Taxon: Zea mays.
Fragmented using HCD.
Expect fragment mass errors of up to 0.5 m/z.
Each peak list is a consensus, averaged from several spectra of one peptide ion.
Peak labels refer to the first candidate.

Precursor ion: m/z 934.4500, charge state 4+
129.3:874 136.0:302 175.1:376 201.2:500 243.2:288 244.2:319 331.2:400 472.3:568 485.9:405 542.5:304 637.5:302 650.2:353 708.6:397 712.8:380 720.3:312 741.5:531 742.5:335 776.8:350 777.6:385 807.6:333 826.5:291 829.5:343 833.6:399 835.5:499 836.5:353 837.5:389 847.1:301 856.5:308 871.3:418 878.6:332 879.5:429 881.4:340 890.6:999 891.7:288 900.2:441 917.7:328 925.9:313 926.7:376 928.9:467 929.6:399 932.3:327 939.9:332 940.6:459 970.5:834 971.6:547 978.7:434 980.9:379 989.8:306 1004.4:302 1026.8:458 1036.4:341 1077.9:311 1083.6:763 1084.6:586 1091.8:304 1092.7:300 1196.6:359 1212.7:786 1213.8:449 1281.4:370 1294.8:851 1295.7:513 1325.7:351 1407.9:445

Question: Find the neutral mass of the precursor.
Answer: Using (m/z − 1.00728) × 4, the mass is 3733.771 Da.

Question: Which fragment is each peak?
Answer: 890.6 = b15(2+), 970.5 = y8, 1212.7 = y10, 1083.6 = y9, 1084.6 = y9 isotope, 472.3 = b4, 971.6 = y8 isotope, 741.5 = y6, 201.2 = a2, 835.5 = b7, 928.9 = y16(2+), 1213.8 = y10 isotope, 978.7 = y17(2+), 833.6 = b14(2+), 175.1 = y1, 1325.7 = y11, 856.5 = y7, 989.8 = b17(2+), 136.0 = immonium Y

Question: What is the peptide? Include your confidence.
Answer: DIKDPEHPYSLEQLNVVTEDSIELNDESNHVR
Confidence: 99%
Other possibilities: -

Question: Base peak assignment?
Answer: The identity of the m/z 890.6 peak is b15(2+): the first 15 residues (DIKDPEHPYSLEQLN), charge 2+.